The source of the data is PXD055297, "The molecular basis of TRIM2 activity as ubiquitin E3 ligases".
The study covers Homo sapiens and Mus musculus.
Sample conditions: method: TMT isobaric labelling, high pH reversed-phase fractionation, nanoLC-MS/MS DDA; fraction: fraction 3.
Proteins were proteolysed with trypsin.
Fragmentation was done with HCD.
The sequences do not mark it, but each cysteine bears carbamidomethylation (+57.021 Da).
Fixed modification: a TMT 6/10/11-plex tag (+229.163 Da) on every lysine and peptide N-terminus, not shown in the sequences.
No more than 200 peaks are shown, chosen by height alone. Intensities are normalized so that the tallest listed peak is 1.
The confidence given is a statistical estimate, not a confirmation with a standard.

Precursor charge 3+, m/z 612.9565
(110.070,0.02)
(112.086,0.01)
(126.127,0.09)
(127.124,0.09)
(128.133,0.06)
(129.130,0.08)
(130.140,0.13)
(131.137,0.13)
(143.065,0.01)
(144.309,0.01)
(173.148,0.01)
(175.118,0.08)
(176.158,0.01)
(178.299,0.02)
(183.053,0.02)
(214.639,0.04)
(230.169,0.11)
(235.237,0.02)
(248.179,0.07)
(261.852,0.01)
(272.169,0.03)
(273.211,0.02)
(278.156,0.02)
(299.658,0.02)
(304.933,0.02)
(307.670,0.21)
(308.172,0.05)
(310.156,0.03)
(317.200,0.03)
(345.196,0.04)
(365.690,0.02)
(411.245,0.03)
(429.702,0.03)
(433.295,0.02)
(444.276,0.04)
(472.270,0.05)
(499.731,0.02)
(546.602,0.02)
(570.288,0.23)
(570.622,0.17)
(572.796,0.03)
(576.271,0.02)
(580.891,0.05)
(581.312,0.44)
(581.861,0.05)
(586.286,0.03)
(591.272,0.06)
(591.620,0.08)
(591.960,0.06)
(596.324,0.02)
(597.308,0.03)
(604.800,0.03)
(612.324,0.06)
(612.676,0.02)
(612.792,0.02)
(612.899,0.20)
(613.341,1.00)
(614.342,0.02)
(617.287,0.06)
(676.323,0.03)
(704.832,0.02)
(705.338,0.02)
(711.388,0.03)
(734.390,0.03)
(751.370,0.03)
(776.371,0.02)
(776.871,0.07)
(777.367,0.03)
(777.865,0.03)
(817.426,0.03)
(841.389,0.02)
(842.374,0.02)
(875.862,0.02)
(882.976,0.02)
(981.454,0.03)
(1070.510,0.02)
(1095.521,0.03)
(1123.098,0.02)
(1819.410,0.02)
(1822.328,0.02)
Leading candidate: AGNM(+15.99)GVGM(+15.99)EDGERPR, very strong
Explained intensity: 32%
Cleavages seen: 7 of 14
Taxon: Mus musculus
Measured neutral mass: 1835.848 Da
Annotation: 112.086 immonium R-NH3; 126.127 reporter; 127.124 reporter; 128.133 reporter; 129.130 reporter; 130.140 reporter; 131.137 reporter; 175.118 y1+; 214.639 y3++; 230.169 cleaved tag; 272.169 y2+; 273.211 a1+; 307.670 y5++; 308.172 y5++ 13C; 411.245 y3-NH3+; 429.702 y7++; 444.276 a3+; 472.270 b3+; 591.620 precursor-CH4SO+++; 591.960 precursor-CH4SO+++ 13C; 596.324 y5-H2O+; 597.308 y5-NH3+; 612.324 b5-CH4SO+; 676.323 b5+